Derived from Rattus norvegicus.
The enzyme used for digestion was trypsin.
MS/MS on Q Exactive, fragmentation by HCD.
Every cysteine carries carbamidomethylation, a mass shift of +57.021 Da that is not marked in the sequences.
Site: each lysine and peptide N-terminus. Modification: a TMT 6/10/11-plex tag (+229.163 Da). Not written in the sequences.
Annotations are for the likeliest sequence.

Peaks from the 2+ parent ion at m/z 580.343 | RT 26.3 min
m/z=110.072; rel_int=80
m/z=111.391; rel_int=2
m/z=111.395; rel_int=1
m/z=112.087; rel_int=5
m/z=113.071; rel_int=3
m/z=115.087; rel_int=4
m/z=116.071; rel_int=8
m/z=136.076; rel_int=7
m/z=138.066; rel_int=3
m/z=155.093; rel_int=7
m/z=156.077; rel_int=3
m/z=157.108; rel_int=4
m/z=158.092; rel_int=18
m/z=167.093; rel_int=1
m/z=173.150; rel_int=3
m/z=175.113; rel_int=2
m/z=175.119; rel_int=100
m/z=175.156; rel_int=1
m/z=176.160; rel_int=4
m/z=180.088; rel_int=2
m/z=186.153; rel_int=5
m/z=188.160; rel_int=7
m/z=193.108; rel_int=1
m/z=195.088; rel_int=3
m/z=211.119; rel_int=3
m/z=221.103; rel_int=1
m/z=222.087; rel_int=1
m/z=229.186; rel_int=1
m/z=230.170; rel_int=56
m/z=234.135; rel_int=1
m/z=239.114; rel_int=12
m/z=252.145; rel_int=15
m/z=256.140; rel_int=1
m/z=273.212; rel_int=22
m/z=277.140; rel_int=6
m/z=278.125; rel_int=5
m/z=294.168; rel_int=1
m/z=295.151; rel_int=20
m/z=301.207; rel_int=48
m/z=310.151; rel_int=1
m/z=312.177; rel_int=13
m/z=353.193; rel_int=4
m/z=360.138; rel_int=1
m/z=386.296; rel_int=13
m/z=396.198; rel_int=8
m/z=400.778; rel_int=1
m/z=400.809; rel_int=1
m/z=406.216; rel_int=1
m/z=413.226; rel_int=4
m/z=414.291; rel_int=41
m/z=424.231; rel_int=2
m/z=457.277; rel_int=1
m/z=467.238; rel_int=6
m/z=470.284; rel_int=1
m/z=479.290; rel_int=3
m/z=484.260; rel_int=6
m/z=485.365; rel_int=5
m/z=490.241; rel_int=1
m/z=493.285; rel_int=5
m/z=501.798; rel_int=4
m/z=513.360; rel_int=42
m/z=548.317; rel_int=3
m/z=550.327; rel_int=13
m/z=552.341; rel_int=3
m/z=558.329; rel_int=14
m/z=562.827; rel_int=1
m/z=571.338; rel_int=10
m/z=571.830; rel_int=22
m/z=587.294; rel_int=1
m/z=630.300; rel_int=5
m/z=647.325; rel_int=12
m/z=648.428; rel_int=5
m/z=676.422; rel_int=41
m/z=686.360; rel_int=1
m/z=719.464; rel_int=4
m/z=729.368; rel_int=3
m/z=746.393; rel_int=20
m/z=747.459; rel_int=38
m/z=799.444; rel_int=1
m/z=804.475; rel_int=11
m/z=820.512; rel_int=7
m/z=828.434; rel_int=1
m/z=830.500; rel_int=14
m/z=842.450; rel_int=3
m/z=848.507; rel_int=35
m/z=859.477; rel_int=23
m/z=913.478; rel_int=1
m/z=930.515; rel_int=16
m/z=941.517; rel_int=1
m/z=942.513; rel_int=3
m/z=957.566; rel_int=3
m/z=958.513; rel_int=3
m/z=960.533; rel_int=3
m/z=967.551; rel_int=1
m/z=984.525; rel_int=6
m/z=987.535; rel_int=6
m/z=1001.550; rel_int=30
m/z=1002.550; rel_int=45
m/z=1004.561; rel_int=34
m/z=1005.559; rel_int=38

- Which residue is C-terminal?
  R (arginine).

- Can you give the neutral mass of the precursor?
  First m/z − 1.00728, then × 2: 1158.671 Da.

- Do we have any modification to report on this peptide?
  Nope.

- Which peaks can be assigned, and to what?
  175.119 [y1] | 110.072 [H immonium] | 230.170 [cleaved tag] | 301.207 [b1] | 513.360 [b3] | 676.422 [b4] | 414.291 [b2] | 747.459 [b5] | 848.507 [b6] | 859.477 [y7] | 571.830 [prec-17^2+] | 273.212 [a1] | 295.151 [y2-17] | 746.393 [y6] | 158.092 [y1-17] | 830.500 [b6-18] | 386.296 [a2] | 312.177 [y2] | 239.114 [internal-TH] | 647.325 [y5] | 571.338 [prec-18^2+] | 396.198 [y3-17] | 820.512 [a6] | 136.076 [Y immonium] | 467.238 [y4-17] | 484.260 [y4] | 648.428 [a4] | 112.087 [R-17 immonium] | 630.300 [y5-17] | 493.285 [b7^2+] | 485.365 [a3] | 157.108 [y1-18] | 413.226 [y3] | 719.464 [a5] | 211.119 [internal-TH-28] | 729.368 [y6-17] | 842.450 [y7-17] | 967.551 [b7-18] | 221.103 [internal-TH-18] | 294.168 [y2-18] | 310.151 [internal-ATH]

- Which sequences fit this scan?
  * AIVYATHR (99%)

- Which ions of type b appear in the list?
  b1, b2, b3, b4, b5, b6 and b7.

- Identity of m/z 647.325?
  The peak at m/z 647.325 is assigned to y5, which represents the last 5 residues (YATHR), charge 1+.

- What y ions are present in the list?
  y1, y2, y3, y4, y5, y6 and y7.